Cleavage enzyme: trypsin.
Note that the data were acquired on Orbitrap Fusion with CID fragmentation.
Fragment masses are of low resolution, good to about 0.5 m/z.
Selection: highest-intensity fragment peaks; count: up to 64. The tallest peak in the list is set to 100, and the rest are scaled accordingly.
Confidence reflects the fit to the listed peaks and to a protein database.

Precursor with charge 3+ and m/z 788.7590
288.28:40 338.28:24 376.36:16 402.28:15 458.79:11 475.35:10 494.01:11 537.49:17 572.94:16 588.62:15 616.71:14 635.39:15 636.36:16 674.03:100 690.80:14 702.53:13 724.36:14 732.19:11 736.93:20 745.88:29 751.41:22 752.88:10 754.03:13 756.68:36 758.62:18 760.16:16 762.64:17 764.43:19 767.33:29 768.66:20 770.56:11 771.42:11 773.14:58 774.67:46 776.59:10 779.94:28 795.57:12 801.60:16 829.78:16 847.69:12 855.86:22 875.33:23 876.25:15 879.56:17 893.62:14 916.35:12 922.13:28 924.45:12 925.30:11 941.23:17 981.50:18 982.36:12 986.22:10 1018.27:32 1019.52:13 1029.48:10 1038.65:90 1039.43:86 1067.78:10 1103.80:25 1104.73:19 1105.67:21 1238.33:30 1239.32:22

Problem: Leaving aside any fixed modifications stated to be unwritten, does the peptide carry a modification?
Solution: Yes; a TMT 6/10/11-plex tag on the N-terminus, a TMT 6/10/11-plex tag on K3 and carbamidomethylation on C14.

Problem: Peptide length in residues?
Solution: Residue count: 19.

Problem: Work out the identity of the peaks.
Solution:
288.28  y2
402.28  b2
494.01  b6(2+)
537.49  b7(2+)
572.94  b8(2+)
616.71  b9(2+)
674.03  b10(2+)
702.53  b11(2+)
745.88  b12(2+)
754.03  y15(2+)
795.57  b13(2+)
875.33  b14(2+)
981.50  b16(2+)
1018.27  y9

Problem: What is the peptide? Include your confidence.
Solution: (+229.16)-GDK(+229.16)VGASASDGSVC(+57.02)VLDLR
Match confidence: 99%

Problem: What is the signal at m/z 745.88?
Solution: Ion: b12(2+). m/z: 745.88. Corresponds to the first 12 residues (GDKVGASASDGS), charge 2+.

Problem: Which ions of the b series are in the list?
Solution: b2, b6, b7, b8, b9, b10, b11, b12, b13, b14 and b16.